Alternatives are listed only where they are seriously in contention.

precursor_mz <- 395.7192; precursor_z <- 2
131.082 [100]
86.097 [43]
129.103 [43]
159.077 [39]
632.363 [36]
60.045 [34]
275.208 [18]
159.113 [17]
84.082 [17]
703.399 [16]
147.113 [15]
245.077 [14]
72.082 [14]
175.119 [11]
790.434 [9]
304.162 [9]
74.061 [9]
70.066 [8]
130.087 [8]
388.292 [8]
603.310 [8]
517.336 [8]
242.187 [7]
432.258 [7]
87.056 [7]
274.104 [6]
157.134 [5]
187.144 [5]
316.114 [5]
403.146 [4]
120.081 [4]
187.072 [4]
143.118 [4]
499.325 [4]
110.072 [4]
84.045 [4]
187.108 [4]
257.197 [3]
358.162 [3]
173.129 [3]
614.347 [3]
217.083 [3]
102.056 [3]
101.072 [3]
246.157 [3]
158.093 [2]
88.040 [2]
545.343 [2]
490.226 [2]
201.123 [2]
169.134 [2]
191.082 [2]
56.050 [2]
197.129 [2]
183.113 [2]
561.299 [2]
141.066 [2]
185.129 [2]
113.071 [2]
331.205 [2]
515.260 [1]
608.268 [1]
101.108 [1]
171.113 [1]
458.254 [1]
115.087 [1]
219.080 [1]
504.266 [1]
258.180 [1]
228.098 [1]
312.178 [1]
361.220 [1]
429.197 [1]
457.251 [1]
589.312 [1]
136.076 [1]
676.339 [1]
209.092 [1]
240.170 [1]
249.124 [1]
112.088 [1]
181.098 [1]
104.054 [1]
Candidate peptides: {"SADEIKK": "99%"}
Modifications: none; Chemical formula: C33H59N9O13; Precursor mass error: +0.8 ppm; Explained intensity: 73%; Bond coverage: 6 of 6; Protein match: Large ribosomal subunit protein uL10 (rplJ, A0ABY3Z5P5); Organism: Streptomyces rimosus; Specificity: one end was not made by the enzyme; Residues whose order the peaks leave open: none
Assigned peaks: a1+ = 60.045; imm. E-H2O = 84.045; imm. K-NH3 = 84.082; imm. L/I = 86.097; imm. D = 88.040; imm. K = 101.108; imm. E = 102.056; y1-H2O+ = 129.103; y1-NH3+ = 130.087; a2+ = 131.082; b2-H2O+ = 141.066; y1+ = 147.113; b2+ = 159.077; internal AD = 187.072; internal DE-CO = 217.083; internal IK = 242.187; internal DE = 245.077; y2-H2O+ = 257.197; y2-NH3+ = 258.180; b3+ = 274.104; y2+ = 275.208; internal ADE = 316.114; internal DEI = 358.162; y3+ = 388.292; b4+ = 403.146; internal ADEI = 429.197; y4-H2O+ = 499.325; y4+ = 517.336; y5-H2O+ = 614.347; y5+ = 632.363; y6+ = 703.399; precursor+ = 790.434

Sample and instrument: Sample source (organism): Streptomyces rimosus subsp. rimosus. Protein digestion was performed with trypsin. Recorded on Q Exactive HF. Where isotope peaks gave a fragment's charge, it was converted to its singly charged m/z.